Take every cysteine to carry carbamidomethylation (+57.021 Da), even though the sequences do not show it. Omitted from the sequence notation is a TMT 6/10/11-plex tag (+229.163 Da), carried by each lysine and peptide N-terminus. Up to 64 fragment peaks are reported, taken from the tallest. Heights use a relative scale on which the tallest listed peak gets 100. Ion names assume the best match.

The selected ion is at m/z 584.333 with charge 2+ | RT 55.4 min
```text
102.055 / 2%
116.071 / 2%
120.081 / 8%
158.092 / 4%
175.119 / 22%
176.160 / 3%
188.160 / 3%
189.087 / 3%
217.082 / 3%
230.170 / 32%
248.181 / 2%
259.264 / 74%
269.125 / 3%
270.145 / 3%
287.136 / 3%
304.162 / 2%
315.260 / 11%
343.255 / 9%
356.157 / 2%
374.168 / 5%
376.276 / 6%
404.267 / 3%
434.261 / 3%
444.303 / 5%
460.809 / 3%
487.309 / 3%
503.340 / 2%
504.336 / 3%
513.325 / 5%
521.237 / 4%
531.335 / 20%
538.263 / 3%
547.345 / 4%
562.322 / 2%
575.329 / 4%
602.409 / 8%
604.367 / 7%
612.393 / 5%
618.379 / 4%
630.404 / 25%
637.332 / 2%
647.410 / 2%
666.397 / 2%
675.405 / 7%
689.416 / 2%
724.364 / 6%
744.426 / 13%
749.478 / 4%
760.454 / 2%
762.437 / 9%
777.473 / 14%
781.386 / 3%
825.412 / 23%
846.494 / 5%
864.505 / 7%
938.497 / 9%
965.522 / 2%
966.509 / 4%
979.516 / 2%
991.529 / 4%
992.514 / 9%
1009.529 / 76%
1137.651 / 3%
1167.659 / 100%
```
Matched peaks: y1 +R 175.119 | y2 +E 304.162 | y4 +FS 538.263 | y5 +V 637.332 | y6 +S 724.364 | y7 +T 825.412 | b1 +I 343.255 | b2 +T 444.303 | b3 +S 531.335 | b4 +V 630.404 | b5 +F 777.473 | b6 +S 864.505 | y1-NH3 158.092 | y2-NH3 287.136 | y3-NH3 374.168 | y4-NH3 521.237 | b3-H2O 513.325 | b4-H2O 612.393 | b6-H2O 846.494 | a1 315.260 | a3 503.340 | a4 602.409 | a5 749.478 | parent-H2O++ 575.329 | parent 1167.659 | imm E 102.055 | imm F 120.081 | whole tag 230.170
Interpretation: ITSVFSER 99%
PTMs: only the fixed ones
Calculated monoisotopic mass: 1166.6498 Da
Backbone bonds with an ion: 7 of 7
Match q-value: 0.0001
Protein's organism: Bacillus subtilis

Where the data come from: Derived from Bacillus subtilis PY79. Conditions of this sample: strain: PY79; material: mature spores; extract: high pH reversed-phase peptide fraction; fraction: 5. Peptides were produced with trypsin as the protease. Source instrument: Orbitrap Fusion.